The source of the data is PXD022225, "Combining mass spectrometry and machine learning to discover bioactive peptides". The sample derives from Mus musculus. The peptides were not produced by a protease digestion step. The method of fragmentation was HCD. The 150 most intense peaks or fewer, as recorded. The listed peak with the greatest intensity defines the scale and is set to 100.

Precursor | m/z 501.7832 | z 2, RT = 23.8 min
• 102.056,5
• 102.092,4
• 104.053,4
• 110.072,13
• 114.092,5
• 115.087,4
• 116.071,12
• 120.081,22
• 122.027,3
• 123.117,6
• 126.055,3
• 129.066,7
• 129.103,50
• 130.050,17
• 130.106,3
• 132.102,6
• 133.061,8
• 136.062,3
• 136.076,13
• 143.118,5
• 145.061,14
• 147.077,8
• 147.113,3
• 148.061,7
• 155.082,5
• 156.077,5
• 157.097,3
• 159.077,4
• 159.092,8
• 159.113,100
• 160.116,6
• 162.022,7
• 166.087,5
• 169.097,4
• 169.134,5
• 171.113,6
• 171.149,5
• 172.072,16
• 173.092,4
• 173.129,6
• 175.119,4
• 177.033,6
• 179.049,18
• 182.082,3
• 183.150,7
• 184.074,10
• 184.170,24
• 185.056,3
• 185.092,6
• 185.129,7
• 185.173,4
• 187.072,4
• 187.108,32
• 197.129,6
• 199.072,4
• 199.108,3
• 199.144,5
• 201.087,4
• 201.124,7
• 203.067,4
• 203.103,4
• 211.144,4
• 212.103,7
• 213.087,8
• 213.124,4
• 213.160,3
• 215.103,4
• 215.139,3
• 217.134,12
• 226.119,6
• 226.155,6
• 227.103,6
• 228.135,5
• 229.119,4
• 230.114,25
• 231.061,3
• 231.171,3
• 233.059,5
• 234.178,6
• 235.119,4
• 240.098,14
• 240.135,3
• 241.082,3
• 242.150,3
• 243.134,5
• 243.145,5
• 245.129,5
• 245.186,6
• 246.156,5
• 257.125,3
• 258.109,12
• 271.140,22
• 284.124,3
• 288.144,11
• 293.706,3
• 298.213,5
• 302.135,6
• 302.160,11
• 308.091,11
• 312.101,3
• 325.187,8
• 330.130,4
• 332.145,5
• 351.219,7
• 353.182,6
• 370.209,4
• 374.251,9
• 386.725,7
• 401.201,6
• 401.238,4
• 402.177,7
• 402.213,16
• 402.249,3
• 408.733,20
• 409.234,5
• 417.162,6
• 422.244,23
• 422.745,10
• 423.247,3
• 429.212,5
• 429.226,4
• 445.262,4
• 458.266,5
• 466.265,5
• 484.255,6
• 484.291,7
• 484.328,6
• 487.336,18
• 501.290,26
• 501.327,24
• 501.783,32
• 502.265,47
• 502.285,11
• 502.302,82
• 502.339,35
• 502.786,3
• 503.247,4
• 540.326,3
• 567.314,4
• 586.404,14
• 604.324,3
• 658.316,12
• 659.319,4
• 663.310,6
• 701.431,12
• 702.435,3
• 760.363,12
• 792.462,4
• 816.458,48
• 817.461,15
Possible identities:
* SVDDVIKRA, probability 0.99
Formula: C42H75N13O15
Monoisotopic mass: 1001.5506 Da
Precursor error: +1.3 ppm
Matched intensity: 25%
Bond coverage: 7 of 8
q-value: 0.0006
From protein: Aldehyde dehydrogenase 1A1 (Aldh1a1, P24549)
Residues: 413-421
Species: Mus musculus
Order not fixed by the main ion series: R8-A9
Peak assignments:
246.16  y2
374.25  y3
487.34  y4
586.40  y5
293.71  y5^2
701.43  y6
351.22  y6^2
816.46  y7
408.73  y7^2
458.27  y8^2
187.11  b2
302.14  b3
417.16  b4
169.10  b2-H2O
284.12  b3-H2O
159.11  a2
501.78  p^2
330.13  internal VDD
160.12  a2 13C
409.23  y7^2 13C
502.29  p^2 13C
502.79  p^2 13C2
702.44  y6 13C
817.46  y7 13C